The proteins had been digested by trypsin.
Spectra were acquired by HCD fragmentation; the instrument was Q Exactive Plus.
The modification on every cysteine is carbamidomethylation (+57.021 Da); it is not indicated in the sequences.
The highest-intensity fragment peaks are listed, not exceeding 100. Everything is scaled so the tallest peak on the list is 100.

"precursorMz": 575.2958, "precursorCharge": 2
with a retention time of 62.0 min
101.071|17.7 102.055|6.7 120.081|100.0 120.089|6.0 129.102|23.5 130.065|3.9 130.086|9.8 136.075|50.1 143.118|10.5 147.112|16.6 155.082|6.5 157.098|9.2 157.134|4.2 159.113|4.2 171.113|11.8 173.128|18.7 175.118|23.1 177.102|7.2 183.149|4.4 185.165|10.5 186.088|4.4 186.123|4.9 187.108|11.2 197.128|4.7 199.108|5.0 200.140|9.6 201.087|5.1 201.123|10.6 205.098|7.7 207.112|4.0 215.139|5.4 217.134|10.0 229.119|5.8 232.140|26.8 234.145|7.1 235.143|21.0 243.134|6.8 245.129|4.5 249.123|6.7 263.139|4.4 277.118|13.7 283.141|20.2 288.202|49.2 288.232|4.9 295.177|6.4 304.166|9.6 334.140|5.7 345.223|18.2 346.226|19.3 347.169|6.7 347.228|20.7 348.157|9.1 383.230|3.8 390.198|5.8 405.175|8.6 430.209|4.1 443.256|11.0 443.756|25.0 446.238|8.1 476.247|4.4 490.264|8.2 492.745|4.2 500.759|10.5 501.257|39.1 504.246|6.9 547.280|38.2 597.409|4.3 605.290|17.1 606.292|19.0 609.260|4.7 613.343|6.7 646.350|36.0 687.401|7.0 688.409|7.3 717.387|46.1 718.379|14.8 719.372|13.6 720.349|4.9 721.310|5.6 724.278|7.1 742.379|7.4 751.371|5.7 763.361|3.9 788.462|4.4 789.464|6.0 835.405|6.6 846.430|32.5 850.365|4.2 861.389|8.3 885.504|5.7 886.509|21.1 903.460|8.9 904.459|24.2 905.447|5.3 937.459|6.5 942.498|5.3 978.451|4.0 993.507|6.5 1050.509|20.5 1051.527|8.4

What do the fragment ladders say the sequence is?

Charge 2+ and m/z 575.2958 put the neutral mass of the precursor at 1148.577 Da.

For the y series, read from the C-terminus and start from water plus a proton (19.018):
y1 175.118: +156.100 = R
y2 232.140: +57.022 = G
y3 347.169: +115.029 = D
y4 446.238: +99.069 = V
y5 547.280: +101.042 = T
y6 646.350: +99.070 = V
y7 717.387: +71.037 = A
y8 846.430: +129.043 = E
y9 993.507: +147.077 = F
y10 1050.509: +57.002 = G
What remains between the final y ion and the whole peptide (MH+)? 99.08 = V

b ladder from the N-terminus, baseline proton = 1.007:
b ion 157.098: +156.091 = a gap that may be R, or G + V (this step gives no order)
b ion 304.166: +147.068 = F
b ion 504.246: +200.080 = a gap that may be A + E (this step gives no order)

The peptide VGFEAVTVDGR is the match, with a theoretical mass of 1148.583 Da.

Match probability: 90%
Explained peaks: y1 +R at 175.118; y2 +G at 232.140; y3 +D at 347.169; y4 +V at 446.238; y5 +T at 547.280; y6 +V at 646.350; y7 +A at 717.387; y8 +E at 846.430; y9 +F at 993.507; y10 +G at 1050.509; b2 +VG at 157.098; b3 +F at 304.166; b5 +EA at 504.246; a2 at 129.102; a5 at 476.247; int GFE at 334.140; int FEA at 348.157; int GFEA at 405.175; Imm-E at 102.055; Imm-F at 120.081